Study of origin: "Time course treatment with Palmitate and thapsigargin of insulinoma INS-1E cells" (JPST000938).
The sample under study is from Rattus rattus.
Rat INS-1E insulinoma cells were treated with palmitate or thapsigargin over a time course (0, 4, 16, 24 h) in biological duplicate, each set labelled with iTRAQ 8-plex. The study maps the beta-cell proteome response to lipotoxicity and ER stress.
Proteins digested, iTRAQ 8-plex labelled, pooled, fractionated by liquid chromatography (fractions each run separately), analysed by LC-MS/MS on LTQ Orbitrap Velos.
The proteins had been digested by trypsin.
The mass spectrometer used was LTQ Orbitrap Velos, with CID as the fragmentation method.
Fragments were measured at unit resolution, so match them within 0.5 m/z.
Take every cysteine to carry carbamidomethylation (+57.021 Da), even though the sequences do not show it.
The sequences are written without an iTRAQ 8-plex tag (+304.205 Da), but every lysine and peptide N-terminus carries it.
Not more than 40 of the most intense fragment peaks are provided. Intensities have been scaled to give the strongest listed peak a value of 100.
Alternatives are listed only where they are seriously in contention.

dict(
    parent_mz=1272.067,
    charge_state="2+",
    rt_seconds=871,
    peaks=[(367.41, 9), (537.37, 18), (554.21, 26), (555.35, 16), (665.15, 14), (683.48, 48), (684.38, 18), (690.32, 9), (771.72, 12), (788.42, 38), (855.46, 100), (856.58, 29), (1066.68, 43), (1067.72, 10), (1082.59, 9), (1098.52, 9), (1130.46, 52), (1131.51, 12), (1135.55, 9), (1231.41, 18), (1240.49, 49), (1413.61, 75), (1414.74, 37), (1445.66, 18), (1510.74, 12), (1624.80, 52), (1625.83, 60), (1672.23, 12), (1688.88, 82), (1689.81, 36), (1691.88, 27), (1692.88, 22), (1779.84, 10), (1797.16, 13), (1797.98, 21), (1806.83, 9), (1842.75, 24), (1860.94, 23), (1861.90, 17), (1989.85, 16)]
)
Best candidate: M[Oxidation]REDYDSVEQDGDEPGPQR (confidence 90%)
PTMs: oxidation on M1
Molecular formula: C96[13C]7H159N30[15N]O42S
Explained intensity: 64%
Backbone bonds with an ion: 7 of 18
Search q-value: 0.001
Measured neutral mass: 2542.119 Da
Order taken from the database: M1-E3, Y5-D6, S7-E9, Q10-D11, G12-D13, P15-R19
Ion assignments: 537.37 y5-NH3, 554.21 y5, 683.48 y6, 684.38 y6 iso1, 855.46 y8, 856.58 y8 iso1, 1098.52 y10, 1130.46 b6, 1131.51 b6 iso1, 1413.61 y13, 1414.74 y13 iso1, 1445.66 b9, 1510.74 y14-H2O, 1688.88 b11, 1689.81 b11 iso1, 1691.88 y15, 1692.88 y15 iso1, 1806.83 y16, 1842.75 b13-H2O, 1860.94 b13, 1861.90 b13 iso1, 1989.85 b14